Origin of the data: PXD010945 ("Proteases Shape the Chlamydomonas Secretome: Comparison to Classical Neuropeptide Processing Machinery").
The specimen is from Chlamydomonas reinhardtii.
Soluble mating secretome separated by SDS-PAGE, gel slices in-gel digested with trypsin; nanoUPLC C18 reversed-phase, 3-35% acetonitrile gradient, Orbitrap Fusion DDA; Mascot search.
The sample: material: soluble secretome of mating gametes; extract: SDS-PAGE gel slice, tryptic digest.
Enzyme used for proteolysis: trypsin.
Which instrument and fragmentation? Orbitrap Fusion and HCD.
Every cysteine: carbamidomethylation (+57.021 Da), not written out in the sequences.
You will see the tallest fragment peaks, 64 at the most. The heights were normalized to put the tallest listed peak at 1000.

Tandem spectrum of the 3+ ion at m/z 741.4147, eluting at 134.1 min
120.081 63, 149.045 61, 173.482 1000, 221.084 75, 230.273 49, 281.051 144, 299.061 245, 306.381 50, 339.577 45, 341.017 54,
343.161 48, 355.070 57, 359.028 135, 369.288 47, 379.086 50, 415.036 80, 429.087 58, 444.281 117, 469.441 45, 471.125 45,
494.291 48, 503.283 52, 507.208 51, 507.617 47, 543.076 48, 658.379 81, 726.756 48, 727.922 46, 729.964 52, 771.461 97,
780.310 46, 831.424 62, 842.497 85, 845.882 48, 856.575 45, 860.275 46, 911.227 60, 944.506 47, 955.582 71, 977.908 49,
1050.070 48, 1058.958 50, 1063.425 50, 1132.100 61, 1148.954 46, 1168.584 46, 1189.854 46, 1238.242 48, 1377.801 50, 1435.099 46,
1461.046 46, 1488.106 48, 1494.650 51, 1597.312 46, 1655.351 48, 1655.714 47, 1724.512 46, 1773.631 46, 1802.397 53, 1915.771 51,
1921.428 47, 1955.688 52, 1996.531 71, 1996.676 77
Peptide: ADGVLAGLGVADEVLAIVDPTVK
Est. probability: 90%
Chemical formula: C99H168N24O33 | Explained intensity: 11% | Source protein: Nicotinate-nucleotide pyrophosphorylase [carboxylating] (CHLRE_02g141200v5, A8J0N3) | Location: 57-79 | Protein's organism: Chlamydomonas reinhardtii | Neutral mass: 2221.222 Da | Order taken from the database: A1-V4, L5-E13, V18-D19, P20-K23
Assignments: b_4 at 343.16, y_4 at 444.28, y_6 at 658.38, y_7 at 771.46, y_8 at 842.50, y_9 at 955.58, b_13 at 1168.58